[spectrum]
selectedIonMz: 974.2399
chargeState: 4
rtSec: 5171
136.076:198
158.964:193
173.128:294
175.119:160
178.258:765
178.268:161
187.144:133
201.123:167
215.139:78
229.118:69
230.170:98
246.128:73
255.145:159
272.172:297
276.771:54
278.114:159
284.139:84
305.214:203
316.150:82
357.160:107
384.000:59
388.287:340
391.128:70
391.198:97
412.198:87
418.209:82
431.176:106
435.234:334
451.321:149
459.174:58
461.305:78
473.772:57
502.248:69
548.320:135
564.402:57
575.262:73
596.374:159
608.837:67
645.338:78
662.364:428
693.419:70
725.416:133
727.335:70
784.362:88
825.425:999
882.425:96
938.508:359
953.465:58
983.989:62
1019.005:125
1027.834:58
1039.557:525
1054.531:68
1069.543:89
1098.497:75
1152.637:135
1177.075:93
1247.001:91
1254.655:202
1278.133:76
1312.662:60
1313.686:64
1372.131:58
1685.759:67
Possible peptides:
1. SLDDVEYK[TMTpro]PWQYHAVTDTEC[Carbamidomethyl]LTLYNIYPR | 0.90
Monoisotopic mass: 3892.8943 Da; Error: +9.3 ppm; Explained intensity: 64%; Taxon: Mus musculus; Measured neutral mass: 3892.930 Da
Peak labels: y1 (175.119), y2 (272.172), y3 (435.234), y4 (548.320), y5 (662.364), y6 (825.425), y7 (938.508), y8 (1039.557), y9 (1152.637), y10 (1312.662), b2 (201.123), b3 (316.150), b4 (431.176), b8 (1254.655), b14^2 (1019.005), y2-NH3 (255.145), y3-NH3 (418.209), y5-NH3 (645.338), a2 (173.128), internal LT-CO (187.144), internal LT (215.139), internal LD (229.118), internal YN (278.114), internal PW (284.139), internal TEC[Carbamidomethyl] (391.128), internal LYN (391.198), internal PWQ (412.198), internal DDVE (459.174), internal PWQY (575.262), internal YK[TMTpro] (596.374), internal EYK[TMTpro] (725.416), immonium Y (136.076), tag ion (305.214)

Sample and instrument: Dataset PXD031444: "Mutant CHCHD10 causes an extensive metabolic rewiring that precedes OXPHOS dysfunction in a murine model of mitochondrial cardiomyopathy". The sample was prepared from Mus musculus. Sample conditions: material: heart. Enzyme: trypsin. Instrument: Orbitrap Fusion Lumos, HCD.